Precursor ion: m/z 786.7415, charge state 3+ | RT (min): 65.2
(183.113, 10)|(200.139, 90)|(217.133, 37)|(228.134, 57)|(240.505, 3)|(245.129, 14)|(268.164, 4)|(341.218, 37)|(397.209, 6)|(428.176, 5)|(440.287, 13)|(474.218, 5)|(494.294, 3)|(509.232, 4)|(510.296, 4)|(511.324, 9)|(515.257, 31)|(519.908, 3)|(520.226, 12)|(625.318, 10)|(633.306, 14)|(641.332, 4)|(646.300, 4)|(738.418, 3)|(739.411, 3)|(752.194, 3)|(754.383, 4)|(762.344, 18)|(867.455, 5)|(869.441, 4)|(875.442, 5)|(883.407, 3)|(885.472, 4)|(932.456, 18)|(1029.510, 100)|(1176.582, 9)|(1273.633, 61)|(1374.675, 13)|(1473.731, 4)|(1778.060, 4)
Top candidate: NIIVATGSEVTPFPGIEIDEEK (secure)
Chemical formula: C105H168N24O37
Calculated mass: 2357.2002 Da
Explained intensity: 91%
Bonds covered: 14 of 21
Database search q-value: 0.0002
Protein: Dihydrolipoyl dehydrogenase, mitochondrial (LPD1, P09624)
Location: 169-190
Organism: Saccharomyces cerevisiae
Observed mass: 2357.203 Da
Order taken from the database: N1-I2, T6-E9, D19-K22
Assignments: a2 at 200.14, int PF-CO at 217.13, b2 at 228.13, int PF at 245.13, int PGI at 268.16, b3 at 341.22, int PGIE at 397.21, b4 at 440.29, b5-NH3 at 494.29, int PGIEI at 510.30, b5 at 511.32, y9²⁺ at 515.26, y4 at 520.23, int PGIEID at 625.32, y5 at 633.31, int PFPGIE at 641.33, b8-H2O at 738.42, y6 at 762.34, b9-H2O at 867.46, y7 at 875.44, b9 at 885.47, y8 at 932.46, y9 at 1029.51, y10 at 1176.58, y11 at 1273.63, y12 at 1374.68, y13 at 1473.73

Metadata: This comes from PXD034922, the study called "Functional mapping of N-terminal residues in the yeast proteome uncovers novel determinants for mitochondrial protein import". Material from Saccharomyces cerevisiae was analysed. The study tests whether N-terminal acetyltransferases NatA, NatB and NatC bind translating ribosomes that make specific sets of proteins, especially mitochondrial precursors for NatC. Protein A-tagged catalytic subunits (Ard1p, Nat3p, Mak3p) were immunoprecipitated by selective translating ribosome affinity purification, with an untagged strain as control. Co-purified proteins were identified by label-free LC-MS/MS in two independent experiments. Sample conditions: strain: BY4741; material: cells; genotype: ARD1-protein A tagged; treatment: bait Ard1p (NatA); extract: IgG affinity purification of translating ribosomes (sel-TRAP). Protease used: trypsin. The instrument was Q Exactive, and the fragmentation method was HCD.